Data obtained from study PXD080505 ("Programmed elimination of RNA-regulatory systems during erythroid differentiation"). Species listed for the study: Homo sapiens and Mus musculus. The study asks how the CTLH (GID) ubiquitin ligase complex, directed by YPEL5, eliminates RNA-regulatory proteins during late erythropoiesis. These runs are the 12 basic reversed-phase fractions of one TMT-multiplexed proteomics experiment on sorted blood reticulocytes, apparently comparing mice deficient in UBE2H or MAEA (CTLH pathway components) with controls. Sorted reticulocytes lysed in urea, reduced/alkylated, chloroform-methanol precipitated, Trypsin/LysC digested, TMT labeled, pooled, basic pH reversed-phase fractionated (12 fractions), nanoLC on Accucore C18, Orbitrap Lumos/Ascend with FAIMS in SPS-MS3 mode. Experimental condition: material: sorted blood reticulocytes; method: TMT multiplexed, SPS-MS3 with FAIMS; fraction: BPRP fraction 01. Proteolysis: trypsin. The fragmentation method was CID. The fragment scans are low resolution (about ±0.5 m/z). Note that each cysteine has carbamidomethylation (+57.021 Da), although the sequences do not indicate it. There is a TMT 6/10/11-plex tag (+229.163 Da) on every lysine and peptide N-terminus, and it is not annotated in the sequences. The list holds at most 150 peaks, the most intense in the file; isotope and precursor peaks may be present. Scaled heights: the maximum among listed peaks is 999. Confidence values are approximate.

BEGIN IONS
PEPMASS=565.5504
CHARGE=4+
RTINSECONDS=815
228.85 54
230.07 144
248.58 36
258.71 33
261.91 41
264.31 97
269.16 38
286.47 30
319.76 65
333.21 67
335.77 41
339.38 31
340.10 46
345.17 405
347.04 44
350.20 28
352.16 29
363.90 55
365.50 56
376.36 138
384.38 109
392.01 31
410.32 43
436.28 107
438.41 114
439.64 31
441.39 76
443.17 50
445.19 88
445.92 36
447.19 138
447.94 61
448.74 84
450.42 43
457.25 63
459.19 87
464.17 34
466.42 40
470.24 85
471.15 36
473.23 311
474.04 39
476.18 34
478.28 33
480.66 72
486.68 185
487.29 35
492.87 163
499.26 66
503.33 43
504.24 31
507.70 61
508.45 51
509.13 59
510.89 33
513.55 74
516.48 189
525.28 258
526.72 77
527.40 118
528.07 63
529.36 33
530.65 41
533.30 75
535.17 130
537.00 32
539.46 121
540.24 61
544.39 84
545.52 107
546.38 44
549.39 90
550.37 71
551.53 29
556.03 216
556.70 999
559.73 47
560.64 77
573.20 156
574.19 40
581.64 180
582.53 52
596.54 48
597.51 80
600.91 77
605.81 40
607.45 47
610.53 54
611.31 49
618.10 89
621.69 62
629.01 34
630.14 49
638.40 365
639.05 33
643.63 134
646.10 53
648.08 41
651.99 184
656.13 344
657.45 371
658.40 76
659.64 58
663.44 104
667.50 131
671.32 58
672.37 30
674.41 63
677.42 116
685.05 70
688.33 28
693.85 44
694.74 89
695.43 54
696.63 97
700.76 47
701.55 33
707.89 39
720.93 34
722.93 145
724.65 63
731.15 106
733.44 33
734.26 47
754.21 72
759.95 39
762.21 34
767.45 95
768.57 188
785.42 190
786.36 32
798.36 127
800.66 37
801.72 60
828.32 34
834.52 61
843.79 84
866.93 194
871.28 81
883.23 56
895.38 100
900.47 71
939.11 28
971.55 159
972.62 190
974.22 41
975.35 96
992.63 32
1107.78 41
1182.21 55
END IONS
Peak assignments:
m/z 638.40: b9^2
m/z 656.13: y6
m/z 866.93: b13^2
m/z 492.87: y9^2
m/z 573.20: b3
m/z 798.36: b5
m/z 527.40: y5
m/z 436.28: y8^2
m/z 895.38: b14^2 or b6-NH3
m/z 264.31: y5^2
m/z 549.39: y10^2
m/z 459.19: b2
m/z 470.24: y4
m/z 871.28: y8
m/z 333.21: y3
m/z 574.19: b3 iso1
m/z 471.15: y4 iso1
Best hit: TQNPQNHLLLSQEGHSAR (confident)
PTMs: only the fixed ones; Calculated mass: 2258.1719 Da; Backbone bonds with an ion: 10 of 17; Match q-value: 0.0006; Species: Mus musculus